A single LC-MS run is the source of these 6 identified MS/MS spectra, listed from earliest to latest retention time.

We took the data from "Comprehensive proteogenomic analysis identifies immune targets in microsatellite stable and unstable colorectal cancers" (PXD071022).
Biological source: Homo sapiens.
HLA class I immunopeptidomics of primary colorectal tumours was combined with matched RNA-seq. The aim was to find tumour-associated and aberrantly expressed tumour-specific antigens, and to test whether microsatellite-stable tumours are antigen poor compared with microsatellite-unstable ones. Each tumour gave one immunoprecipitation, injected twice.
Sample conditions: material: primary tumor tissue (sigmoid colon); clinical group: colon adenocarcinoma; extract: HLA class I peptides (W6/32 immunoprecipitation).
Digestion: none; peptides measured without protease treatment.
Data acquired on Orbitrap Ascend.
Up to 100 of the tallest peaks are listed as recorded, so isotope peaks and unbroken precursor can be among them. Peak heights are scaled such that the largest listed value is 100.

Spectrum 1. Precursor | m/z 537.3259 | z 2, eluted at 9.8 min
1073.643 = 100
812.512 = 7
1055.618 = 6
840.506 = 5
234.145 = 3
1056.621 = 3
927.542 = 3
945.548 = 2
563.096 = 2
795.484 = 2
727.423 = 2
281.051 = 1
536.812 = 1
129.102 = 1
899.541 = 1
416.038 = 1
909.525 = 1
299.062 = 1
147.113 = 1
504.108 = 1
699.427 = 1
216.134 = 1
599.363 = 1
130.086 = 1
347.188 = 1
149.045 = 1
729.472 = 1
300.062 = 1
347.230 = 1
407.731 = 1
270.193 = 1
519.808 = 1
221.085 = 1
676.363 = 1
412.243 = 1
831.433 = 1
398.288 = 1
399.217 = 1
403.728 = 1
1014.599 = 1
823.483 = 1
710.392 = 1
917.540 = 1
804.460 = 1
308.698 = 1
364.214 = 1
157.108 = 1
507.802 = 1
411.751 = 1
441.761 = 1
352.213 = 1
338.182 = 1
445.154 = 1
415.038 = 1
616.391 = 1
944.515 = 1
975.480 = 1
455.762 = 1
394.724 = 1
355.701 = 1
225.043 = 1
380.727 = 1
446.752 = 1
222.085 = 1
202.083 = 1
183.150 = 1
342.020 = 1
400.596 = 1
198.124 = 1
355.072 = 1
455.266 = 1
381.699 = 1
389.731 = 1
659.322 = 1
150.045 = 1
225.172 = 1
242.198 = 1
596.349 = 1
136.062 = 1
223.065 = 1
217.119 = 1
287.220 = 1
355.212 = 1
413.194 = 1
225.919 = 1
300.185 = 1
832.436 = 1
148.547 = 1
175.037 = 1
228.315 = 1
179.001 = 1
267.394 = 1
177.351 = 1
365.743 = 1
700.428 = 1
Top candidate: RIKSNQISK
Chance of being right: 90%
Modified residues: none | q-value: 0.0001 | Source protein: SIN3-HDAC complex-associated factor (SINHCAF, Q9NP50) | Residues: 102-110 | Taxon: Homo sapiens | Residues whose order the peaks leave open: S4-N5
Peak labels:
129.102 → y1-H2O
130.086 → y1-NH3
147.113 → y1
216.134 → y2-H2O
217.119 → y2-NH3
234.145 → y2
242.198 → a2
270.193 → b2
300.185 → b5²⁺
347.230 → y3
355.212 → b6-H2O²⁺
355.701 → b6-NH3²⁺
364.214 → b6²⁺
398.288 → b3
411.751 → b7-H2O²⁺
412.243 → b7-NH3²⁺
455.266 → b8-H2O²⁺
455.762 → b8-NH3²⁺
599.363 → b5
676.363 → y6
699.427 → a6
700.428 → a6 iso1
710.392 → b6-NH3
727.423 → b6
804.460 → y7
812.512 → a7
823.483 → b7-NH3
840.506 → b7
899.541 → y8-H2O
909.525 → b8-H2O
917.540 → y8
927.542 → b8
1073.643 → parent

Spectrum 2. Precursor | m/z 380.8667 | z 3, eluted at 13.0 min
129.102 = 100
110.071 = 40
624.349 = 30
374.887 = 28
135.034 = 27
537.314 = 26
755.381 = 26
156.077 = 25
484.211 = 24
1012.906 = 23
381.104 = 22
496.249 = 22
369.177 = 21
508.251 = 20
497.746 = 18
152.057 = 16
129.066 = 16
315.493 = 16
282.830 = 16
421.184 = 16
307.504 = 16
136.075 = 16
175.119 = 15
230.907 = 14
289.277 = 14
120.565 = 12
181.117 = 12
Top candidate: KEQMSAKRY
Chance of being right: 90%
Modified residues: none | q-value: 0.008 | Source protein: Exocyst complex component 6 (EXOC6, Q8TAG9) | Residues: 146-154 | Taxon: Homo sapiens | Residues whose order the peaks leave open: K1-Q3, A6-Y9
Peak labels:
136.075 → Imm-Y
369.177 → b3-NH3
497.746 → y8-H2O²⁺
537.314 → y4
624.349 → y5
755.381 → y6

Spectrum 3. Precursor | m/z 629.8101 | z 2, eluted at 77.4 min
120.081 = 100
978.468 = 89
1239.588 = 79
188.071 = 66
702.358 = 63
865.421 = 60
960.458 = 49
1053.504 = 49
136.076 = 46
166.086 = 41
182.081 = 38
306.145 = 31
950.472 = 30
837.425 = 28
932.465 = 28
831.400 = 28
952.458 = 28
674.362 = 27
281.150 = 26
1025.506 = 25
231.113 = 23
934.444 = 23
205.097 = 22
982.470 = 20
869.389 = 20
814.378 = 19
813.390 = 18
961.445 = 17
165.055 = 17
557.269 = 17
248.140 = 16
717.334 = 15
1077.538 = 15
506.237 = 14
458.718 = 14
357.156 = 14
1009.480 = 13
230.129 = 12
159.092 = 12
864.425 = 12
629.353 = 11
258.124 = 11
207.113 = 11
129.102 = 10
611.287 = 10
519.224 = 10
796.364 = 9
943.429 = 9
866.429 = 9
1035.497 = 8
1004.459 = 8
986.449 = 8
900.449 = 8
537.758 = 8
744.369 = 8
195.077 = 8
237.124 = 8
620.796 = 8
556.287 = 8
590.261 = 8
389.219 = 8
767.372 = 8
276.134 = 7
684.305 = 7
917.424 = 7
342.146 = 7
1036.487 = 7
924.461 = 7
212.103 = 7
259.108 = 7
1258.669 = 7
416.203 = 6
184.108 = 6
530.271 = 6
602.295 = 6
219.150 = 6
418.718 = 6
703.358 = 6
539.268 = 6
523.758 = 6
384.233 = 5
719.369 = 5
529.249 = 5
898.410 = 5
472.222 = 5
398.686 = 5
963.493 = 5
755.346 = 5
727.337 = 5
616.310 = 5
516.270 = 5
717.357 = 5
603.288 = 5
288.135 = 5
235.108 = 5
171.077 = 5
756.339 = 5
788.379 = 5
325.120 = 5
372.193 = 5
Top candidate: NPFKEQSFVY
Chance of being right: 99%
Modified residues: none | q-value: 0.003 | Source protein: Beta-1,3-galactosyltransferase 5 (B3GALT5, Q9Y2C3) | Residues: 29-38 | Taxon: Homo sapiens | Residues whose order the peaks leave open: N1-P2, K4-E5
Peak labels:
120.081 → Imm-F
136.076 → Imm-Y
182.081 → y1
184.108 → a2
195.077 → b2-NH3
212.103 → b2
281.150 → y2
342.146 → b3-NH3
416.203 → b7²⁺
530.271 → b9-H2O²⁺
539.268 → b9²⁺
616.310 → b5
717.357 → internal-PFKEQS
727.337 → b6-NH3
744.369 → b6
813.390 → b7-H2O
814.378 → b7-NH3
831.400 → b7
900.449 → y7
950.472 → a8
960.458 → b8-H2O
961.445 → b8-NH3
978.468 → b8
1077.538 → b9

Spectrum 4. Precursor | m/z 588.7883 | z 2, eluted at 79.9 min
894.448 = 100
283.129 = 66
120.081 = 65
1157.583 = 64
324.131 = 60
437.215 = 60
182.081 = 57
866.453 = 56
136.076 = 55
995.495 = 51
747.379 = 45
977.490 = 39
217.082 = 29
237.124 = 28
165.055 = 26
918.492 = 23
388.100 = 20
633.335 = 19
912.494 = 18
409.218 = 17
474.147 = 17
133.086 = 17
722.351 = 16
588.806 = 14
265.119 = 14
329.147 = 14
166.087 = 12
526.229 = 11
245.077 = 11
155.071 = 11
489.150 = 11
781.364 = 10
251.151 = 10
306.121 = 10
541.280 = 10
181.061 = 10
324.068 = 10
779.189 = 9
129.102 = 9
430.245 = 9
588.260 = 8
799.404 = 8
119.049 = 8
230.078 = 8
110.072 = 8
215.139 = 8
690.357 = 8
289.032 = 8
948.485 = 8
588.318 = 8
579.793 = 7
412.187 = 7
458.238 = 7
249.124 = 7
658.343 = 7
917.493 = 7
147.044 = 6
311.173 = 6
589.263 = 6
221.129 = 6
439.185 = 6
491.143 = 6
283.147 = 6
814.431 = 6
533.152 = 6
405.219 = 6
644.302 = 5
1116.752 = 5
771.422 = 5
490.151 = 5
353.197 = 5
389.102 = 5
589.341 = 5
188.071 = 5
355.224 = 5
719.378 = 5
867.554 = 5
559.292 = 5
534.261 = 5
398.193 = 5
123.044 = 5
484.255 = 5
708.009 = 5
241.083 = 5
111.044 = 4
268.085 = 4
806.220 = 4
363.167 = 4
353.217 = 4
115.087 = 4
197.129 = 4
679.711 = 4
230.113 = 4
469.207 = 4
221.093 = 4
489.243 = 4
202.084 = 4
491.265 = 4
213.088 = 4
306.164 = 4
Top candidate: GEHLPVGGFTY
Chance of being right: 99%
Modified residues: none | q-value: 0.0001 | Source protein: E3 ubiquitin-protein ligase RNF38 (RNF38, Q9H0F5) | Residues: 316-326 | Taxon: Homo sapiens | Residues whose order the peaks leave open: G1-H3, P5-V6
Peak labels:
110.072 → Imm-H
120.081 → Imm-F
136.076 → Imm-Y
182.081 → y1
197.129 → internal-PV
221.129 → internal-FT-CO
249.124 → internal-FT
251.151 → internal-HL
265.119 → y2-H2O
283.129 → y2
306.121 → b3-H2O
311.173 → internal-PVGG
324.131 → b3
363.167 → internal-GGFT
409.218 → a4
412.187 → y3-H2O
437.215 → b4
458.238 → internal-PVGGF
469.207 → y4-H2O
489.243 → b10-H2O²⁺
526.229 → y5-H2O
559.292 → internal-PVGGFT
633.335 → b6
690.357 → b7
722.351 → y7-H2O
747.379 → b8
866.453 → a9
894.448 → b9
977.490 → b10-H2O
995.495 → b10

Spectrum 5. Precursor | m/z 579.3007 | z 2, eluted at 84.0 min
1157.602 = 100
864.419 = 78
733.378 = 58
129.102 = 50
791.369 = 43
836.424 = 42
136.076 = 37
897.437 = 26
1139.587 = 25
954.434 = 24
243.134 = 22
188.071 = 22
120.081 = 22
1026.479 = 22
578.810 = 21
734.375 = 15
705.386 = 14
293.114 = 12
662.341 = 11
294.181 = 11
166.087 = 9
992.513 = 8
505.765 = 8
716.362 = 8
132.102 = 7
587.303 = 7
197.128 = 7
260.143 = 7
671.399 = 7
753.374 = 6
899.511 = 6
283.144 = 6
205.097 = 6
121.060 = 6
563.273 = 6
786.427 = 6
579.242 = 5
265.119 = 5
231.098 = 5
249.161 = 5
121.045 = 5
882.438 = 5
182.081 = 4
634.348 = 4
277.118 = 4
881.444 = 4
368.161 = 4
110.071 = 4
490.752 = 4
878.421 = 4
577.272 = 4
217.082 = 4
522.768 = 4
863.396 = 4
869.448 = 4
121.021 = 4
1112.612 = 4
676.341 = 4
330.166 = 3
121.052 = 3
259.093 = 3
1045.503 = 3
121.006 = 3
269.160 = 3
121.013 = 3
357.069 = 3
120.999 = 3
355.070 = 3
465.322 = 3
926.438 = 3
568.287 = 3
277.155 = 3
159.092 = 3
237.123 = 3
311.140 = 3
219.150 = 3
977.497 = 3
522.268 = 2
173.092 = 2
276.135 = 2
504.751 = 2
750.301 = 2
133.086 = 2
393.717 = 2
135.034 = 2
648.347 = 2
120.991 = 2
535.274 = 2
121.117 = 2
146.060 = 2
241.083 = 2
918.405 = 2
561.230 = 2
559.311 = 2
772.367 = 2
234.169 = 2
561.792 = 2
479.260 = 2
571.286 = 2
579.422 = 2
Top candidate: RWGYVAMKF
Chance of being right: 99%
Modified residues: none | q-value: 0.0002 | Source protein: Sterol O-acyltransferase 1 (SOAT1, P35610) | Residues: 319-327 | Taxon: Homo sapiens | Residues whose order the peaks leave open: R1-Y4
Peak labels:
120.081 → Imm-F
136.076 → Imm-Y
159.092 → Imm-W
166.087 → y1
277.155 → y2-NH3
294.181 → y2
535.274 → a4
563.273 → b4
634.348 → a5
662.341 → b5
705.386 → a6
733.378 → b6
734.375 → b6 iso1
836.424 → a7
864.419 → b7
992.513 → b8
Looks chimeric with: REFGSVDYW/2 at m/z 579.76, with y1 205.097, y2 368.161, b5 577.272, b6 676.341, b7 791.369, b8 954.434

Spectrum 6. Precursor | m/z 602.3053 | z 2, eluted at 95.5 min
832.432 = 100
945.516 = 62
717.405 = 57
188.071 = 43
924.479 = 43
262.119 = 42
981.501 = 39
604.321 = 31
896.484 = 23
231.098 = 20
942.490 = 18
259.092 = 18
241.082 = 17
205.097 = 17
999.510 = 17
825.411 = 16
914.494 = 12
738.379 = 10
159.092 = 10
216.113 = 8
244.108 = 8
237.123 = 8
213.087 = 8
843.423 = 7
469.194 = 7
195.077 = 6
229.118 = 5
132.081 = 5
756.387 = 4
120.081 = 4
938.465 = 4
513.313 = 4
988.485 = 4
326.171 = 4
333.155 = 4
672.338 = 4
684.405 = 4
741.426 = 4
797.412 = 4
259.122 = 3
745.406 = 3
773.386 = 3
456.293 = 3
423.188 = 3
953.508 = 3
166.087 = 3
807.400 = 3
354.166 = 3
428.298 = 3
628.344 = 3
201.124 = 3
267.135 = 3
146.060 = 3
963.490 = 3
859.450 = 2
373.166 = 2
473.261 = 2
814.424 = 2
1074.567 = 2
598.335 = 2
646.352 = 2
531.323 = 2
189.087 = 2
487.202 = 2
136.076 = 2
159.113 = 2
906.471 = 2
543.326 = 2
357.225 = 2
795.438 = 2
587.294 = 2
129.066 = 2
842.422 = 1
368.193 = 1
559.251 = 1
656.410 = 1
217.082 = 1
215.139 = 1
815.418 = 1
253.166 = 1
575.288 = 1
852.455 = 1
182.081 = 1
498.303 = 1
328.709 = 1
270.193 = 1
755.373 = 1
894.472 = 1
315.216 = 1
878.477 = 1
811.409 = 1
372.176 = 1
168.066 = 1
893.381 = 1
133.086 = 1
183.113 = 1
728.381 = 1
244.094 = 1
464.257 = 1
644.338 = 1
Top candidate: EEIDLRSVGW
Chance of being right: 99%
Modified residues: none | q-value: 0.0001 | Source protein: Protein unc-93 homolog B1 (UNC93B1, Q9H1C4) | Residues: 315-324 | Taxon: Homo sapiens | Residues whose order the peaks leave open: none
Peak labels:
159.092 → Imm-W
201.124 → internal-ID-CO
205.097 → y1
229.118 → internal-ID
231.098 → a2
241.082 → b2-H2O
244.108 → y2-H2O
259.092 → b2
262.119 → y2
270.193 → internal-LR
354.166 → b3-H2O
357.225 → internal-LRS
372.176 → b3
456.293 → internal-LRSV
464.257 → y8-H2O²⁺
469.194 → b4-H2O
473.261 → y8²⁺
487.202 → b4
498.303 → internal-IDLR
587.294 → y5-NH3
604.321 → y5
717.405 → y6
738.379 → b6-H2O
756.387 → b6
814.424 → y7-H2O
825.411 → b7-H2O
832.432 → y7
843.423 → b7
914.494 → a8
924.479 → b8-H2O
942.490 → b8
945.516 → y8
981.501 → b9-H2O
999.510 → b9
1074.567 → y9
Looks chimeric with: SEENFFRIY/2 at m/z 602.79, with y1 182.081, b2 217.082, y4 598.335, y5 745.406, y6 859.450, y7 988.485